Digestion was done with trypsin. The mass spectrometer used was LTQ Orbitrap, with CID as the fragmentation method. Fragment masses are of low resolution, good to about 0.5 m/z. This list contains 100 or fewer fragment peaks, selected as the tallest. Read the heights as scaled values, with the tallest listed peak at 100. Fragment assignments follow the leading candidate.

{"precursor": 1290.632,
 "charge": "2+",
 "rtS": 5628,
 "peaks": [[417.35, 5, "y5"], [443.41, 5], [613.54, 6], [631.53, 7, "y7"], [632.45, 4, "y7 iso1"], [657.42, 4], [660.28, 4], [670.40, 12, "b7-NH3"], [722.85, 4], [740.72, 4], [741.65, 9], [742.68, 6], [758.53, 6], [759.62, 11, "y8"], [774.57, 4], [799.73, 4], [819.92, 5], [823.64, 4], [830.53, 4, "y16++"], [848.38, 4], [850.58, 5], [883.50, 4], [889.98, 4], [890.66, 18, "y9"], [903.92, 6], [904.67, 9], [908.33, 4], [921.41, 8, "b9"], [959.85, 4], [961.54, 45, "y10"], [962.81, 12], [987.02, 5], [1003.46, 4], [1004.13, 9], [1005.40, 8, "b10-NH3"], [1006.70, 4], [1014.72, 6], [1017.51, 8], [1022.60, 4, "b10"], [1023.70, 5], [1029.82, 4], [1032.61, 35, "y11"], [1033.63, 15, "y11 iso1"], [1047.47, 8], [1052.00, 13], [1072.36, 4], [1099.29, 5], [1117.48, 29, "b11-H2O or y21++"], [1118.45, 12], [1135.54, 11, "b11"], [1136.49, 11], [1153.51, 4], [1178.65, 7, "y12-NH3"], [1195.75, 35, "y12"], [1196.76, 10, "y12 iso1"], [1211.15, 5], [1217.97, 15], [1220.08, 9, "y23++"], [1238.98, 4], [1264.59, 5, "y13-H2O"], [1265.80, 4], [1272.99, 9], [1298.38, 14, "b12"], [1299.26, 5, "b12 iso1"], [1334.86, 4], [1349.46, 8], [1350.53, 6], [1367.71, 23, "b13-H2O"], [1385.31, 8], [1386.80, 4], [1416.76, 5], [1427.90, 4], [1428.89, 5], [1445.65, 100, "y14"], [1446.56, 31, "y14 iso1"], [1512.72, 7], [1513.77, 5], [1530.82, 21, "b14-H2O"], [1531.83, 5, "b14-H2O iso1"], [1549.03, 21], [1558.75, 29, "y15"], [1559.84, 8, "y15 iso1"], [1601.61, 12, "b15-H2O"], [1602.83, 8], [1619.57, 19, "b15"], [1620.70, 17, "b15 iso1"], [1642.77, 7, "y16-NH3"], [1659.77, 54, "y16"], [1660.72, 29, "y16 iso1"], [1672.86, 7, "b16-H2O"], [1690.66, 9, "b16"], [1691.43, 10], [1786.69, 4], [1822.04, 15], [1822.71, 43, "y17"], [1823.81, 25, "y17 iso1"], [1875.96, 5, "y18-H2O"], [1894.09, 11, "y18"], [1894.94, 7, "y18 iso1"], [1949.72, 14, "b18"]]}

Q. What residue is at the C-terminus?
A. Residue: lysine (K).

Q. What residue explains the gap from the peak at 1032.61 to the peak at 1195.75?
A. The peaks are 163.14 apart, matching tyrosine (Y) with residue mass 163.06.

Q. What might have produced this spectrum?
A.
- AAGFNPEAYTLYSYAAMQTIAGAAK (prob. 0.99)

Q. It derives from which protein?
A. Periplasmic binding protein (braC, Q9L3M3, Rhizobium leguminosarum), residues 289 to 313 (not unique: other genes encoding it, 2).

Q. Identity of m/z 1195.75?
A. m/z 1195.75, ion y12, the last 12 residues (YAAMQTIAGAAK), charge 1+.

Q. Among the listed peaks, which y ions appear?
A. y5, y7, y8, y9, y10, y11, y12, y14, y15, y16, y17, y18 and y23.